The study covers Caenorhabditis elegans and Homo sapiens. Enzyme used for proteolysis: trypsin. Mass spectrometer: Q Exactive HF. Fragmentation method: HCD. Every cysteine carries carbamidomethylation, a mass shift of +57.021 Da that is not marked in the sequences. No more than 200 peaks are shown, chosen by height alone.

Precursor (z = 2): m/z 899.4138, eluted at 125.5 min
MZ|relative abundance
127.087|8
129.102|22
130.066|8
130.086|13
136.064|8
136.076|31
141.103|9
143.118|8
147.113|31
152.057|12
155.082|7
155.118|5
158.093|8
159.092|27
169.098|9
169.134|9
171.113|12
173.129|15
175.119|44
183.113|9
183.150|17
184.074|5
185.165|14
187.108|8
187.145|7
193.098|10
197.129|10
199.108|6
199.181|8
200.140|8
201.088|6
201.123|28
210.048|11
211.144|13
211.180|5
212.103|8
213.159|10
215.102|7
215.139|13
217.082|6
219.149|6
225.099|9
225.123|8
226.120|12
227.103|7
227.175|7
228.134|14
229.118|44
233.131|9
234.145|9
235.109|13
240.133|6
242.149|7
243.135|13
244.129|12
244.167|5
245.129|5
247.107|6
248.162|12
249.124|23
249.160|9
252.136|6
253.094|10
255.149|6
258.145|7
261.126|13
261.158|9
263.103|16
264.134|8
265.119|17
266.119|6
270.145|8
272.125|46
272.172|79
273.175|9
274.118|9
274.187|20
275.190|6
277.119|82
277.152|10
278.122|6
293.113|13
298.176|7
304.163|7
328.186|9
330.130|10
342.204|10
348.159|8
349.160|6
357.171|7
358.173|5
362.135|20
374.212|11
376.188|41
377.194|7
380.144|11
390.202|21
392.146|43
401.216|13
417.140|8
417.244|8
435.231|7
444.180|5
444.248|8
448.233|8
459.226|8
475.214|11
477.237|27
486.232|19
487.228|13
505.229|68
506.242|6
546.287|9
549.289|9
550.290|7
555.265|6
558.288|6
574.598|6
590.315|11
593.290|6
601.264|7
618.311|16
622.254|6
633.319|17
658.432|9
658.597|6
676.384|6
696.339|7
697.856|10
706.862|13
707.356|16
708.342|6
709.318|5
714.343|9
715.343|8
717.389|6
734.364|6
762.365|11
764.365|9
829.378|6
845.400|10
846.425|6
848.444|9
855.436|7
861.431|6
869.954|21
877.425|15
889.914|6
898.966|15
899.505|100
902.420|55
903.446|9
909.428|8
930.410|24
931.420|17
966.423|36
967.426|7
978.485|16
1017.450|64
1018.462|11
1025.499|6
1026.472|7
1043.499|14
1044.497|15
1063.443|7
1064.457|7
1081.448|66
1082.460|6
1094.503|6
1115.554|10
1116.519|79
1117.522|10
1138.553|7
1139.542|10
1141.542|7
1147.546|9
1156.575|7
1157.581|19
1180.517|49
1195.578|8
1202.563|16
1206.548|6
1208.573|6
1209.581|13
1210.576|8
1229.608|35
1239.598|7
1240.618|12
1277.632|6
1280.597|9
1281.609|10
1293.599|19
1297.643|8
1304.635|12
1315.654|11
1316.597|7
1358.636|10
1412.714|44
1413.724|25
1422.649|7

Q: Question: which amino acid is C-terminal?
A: R (arginine).

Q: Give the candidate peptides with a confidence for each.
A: LDFEIVDGM[Oxidation]ESEIER
Match probability: 99%

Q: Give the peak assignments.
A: 175.119 -> y1; 304.163 -> y2; 417.244 -> y3; 546.287 -> y4; 633.319 -> y5; 762.365 -> y6; 966.423 -> y8; 1081.448 -> y9; 1180.517 -> y10; 1293.599 -> y11; 1422.649 -> y12; 229.118 -> b2; 376.188 -> b3; 505.229 -> b4; 618.311 -> b5; 717.389 -> b6; 158.093 -> y1-NH3; 845.400 -> y7-CH4SO; 902.420 -> y8-CH4SO; 1017.450 -> y9-CH4SO; 1063.443 -> y9-H2O; 1116.519 -> y10-CH4SO; 1229.608 -> y11-CH4SO; 1358.636 -> y12-CH4SO; 201.123 -> a2; 477.237 -> a4; 590.315 -> a5; 272.125 -> internal VDG; 328.186 -> internal IVD; 342.204 -> internal EIV; 390.202 -> internal FEI; 392.146 -> internal DFE; 377.194 -> b3 M+1; 967.426 -> y8 M+1; 1018.462 -> y9-CH4SO M+1; 1082.460 -> y9 M+1; 1117.522 -> y10-CH4SO M+1

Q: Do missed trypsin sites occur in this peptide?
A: No.

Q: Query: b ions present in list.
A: b2, b3, b4, b5 and b6.

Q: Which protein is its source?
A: Choline/carnitine acyltransferase domain-containing protein (cpt-5, G5EG54, Caenorhabditis elegans), residues 489 to 503.

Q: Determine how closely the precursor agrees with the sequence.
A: A theoretical m/z of 899.4142 puts the error at -0.4 ppm.